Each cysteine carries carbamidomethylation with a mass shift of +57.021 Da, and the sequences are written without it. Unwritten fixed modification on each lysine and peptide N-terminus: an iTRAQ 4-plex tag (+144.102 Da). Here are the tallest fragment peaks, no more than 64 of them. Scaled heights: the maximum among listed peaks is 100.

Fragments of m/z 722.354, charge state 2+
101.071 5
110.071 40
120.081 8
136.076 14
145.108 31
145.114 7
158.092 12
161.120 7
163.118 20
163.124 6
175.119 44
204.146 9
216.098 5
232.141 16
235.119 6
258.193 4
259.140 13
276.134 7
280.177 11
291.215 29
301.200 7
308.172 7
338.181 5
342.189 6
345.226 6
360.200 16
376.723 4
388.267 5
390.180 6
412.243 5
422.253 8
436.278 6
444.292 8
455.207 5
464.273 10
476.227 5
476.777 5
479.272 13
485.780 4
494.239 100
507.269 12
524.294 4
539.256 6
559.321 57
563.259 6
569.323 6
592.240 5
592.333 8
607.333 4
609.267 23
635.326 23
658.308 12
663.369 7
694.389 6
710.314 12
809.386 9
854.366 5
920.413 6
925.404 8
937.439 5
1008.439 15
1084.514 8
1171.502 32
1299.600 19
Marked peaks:
175.119,y1 +R
494.239,y4 +SMT
609.267,y5 +N[+0.9840]
710.314,y6 +T
809.386,y7 +V
937.439,y8 +Q
1084.514,y9 +F
232.141,b1 +S
360.200,b2 +Q
507.269,b3 +F
635.326,b4 +Q
158.092,y1-NH3
259.140,y2-NH3
390.180,y3-NH3
476.227,y4-H2O
592.240,y5-NH3
920.413,y8-NH3
342.189,b2-H2O
204.146,a1
479.272,a3
607.333,a4
276.134,internal QF
101.071,Q immonium
120.081,F immonium
145.108,intact tag
Possible identities:
  SQFQVTN[+0.9840]SMTR (confident, 99%)
Modifications: deamidation on N7
Calculated monoisotopic mass: 1442.6946 Da
Intensity explained: 48%
Protein match: Epididymal-specific lipocalin-12 (Lcn12, Q6JVL5)
Position in protein: 74-84
Organism: Mus musculus

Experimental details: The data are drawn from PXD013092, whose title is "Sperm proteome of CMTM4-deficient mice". Sample organism: Mus musculus. Experimental condition: material: sperm; itraq mix: Cmtm4 knockout and wild type. The digesting enzyme was trypsin. What were the spectra measured on? Q Exactive.